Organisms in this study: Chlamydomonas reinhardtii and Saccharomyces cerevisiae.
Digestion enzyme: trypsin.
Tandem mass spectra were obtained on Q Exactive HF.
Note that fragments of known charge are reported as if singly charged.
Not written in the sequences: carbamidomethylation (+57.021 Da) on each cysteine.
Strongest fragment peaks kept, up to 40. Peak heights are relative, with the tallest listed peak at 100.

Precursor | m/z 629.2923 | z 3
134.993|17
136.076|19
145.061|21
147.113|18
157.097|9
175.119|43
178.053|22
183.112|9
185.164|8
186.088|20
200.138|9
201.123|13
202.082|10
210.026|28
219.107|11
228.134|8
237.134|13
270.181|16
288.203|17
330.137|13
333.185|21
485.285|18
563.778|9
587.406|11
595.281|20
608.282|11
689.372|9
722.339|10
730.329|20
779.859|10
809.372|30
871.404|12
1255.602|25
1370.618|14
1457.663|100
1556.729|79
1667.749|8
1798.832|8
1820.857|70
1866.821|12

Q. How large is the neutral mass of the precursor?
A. 1884.855 Da; that is (m/z − 1.00728) times 3.

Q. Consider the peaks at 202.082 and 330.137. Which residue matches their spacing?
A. Delta = 128.055; match: glutamine (Q) (residue mass 128.059).

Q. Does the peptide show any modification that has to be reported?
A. No reportable modification.

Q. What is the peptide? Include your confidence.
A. SGGQVSDELRFDFDASR
Assignment confidence: near certain

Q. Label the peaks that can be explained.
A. 145.06 b2, 175.12 y1, 186.09 int GQ, 200.14 int QV-CO, 202.08 b3, 228.13 int QV, 330.14 b4, 333.19 y3, 563.78 y9(2+), 595.28 y5, 871.40 y15(2+), 1255.60 y10, 1370.62 y11, 1457.66 y12, 1556.73 y13, 1667.75 y14-NH3, 1798.83 y16

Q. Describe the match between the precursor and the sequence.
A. Against the calculated m/z of 629.2940, the error is -2.7 ppm.

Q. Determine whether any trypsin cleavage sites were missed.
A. missed=1; after R10.

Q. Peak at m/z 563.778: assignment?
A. Peak m/z 563.778 -> y9(2+): the last 9 residues (LRFDFDASR), charge 2+.